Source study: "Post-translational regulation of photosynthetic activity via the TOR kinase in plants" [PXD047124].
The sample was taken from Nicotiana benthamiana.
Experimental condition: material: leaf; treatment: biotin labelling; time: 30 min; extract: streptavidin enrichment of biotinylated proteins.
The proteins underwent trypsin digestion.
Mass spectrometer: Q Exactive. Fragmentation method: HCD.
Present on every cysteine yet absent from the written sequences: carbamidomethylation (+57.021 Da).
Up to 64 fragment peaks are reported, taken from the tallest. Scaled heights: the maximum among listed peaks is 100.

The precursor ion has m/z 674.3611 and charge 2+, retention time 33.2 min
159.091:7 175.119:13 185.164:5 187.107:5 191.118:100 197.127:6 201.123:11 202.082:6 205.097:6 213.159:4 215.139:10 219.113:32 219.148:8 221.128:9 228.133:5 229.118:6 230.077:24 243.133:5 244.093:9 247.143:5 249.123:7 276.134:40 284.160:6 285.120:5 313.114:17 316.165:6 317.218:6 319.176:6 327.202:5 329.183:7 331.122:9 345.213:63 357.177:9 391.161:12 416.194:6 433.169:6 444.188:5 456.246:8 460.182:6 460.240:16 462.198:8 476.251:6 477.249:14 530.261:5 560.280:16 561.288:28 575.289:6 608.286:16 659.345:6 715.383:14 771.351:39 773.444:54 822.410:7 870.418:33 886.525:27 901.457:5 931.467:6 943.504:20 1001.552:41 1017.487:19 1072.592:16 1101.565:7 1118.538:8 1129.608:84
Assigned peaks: [(185.164, "internal LV-CO"), (191.118, "a(2)"), (197.127, "internal LT-H2O"), (201.123, "internal DL-CO"), (205.097, "internal FG"), (213.159, "internal LV"), (215.139, "internal LT"), (219.113, "b(2)"), (229.118, "internal DL"), (244.093, "internal GAD"), (276.134, "b(3)"), (327.202, "y(3)-H2O"), (345.213, "y(3)"), (357.177, "internal GADL"), (391.161, "internal FGAD"), (444.188, "b(5)-H2O"), (460.240, "y(4)"), (462.198, "b(5)"), (561.288, "y(5)"), (575.289, "b(6)"), (773.444, "y(7)"), (886.525, "y(8)"), (1001.552, "y(9)"), (1072.592, "y(10)"), (1129.608, "y(11)")]
Best hit: AFGADLVLTDPTK
Match probability: 0.75
Alternatives: AFGADLVITDPTK, probability 0.20
Leucine and isoleucine cannot be told apart here.
Neutral mass: 1346.708 Da
Probable second peptide in the scan: DNTFVYMCGLK (2+, m/z 674.31): b(2) 230.077, y(3) 317.218, y(4) 477.249, y(5) 608.286, y(6) 771.351, y(7) 870.418, y(8) 1017.487, y(9) 1118.538